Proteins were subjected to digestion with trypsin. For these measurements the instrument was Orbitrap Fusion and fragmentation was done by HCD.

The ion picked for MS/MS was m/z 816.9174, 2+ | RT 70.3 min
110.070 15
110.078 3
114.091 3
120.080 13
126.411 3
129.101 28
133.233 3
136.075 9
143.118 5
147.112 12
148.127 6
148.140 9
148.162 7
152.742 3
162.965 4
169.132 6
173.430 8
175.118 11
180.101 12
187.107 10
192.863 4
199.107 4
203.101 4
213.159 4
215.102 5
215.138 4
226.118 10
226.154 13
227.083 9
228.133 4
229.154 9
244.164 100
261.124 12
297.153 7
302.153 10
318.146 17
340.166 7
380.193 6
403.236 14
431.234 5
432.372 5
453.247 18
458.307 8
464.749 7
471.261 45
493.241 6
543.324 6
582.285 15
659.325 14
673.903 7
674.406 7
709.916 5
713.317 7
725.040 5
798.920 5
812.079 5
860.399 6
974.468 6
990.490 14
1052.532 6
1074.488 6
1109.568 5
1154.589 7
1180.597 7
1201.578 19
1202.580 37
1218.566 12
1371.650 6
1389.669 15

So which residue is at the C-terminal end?
The residue is lysine (K).

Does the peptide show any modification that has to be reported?
The answer is no.

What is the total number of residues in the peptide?
Number of residues: 14.

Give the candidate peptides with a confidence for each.
TTIHEMFLSTLDPK
How sure: very high
Lower-ranked matches: none

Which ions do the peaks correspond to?
immonium H 110.070 | immonium F 120.080 | y1-H2O 129.101 | y1 147.112 | b2 203.101 | y2-H2O 226.154 | y2 244.164 | internal-IHE 380.193 | b4 453.247 | b5 582.285 | y11++ 659.325 | b6 713.317 | b7 860.399 | y10 1180.597 | b12-H2O 1371.650 | b12 1389.669

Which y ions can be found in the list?
y1, y2, y10 and y11.

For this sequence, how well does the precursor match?
Error in ppm: -1.6 (calculated m/z 816.9187).

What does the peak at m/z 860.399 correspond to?
The m/z 860.399 peak is b7, meaning the first 7 residues (TTIHEMF), charge 1+.

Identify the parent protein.
Acyl-coenzyme A thioesterase 9, mitochondrial (ACOT9, Q9Y305), residues 259 to 272.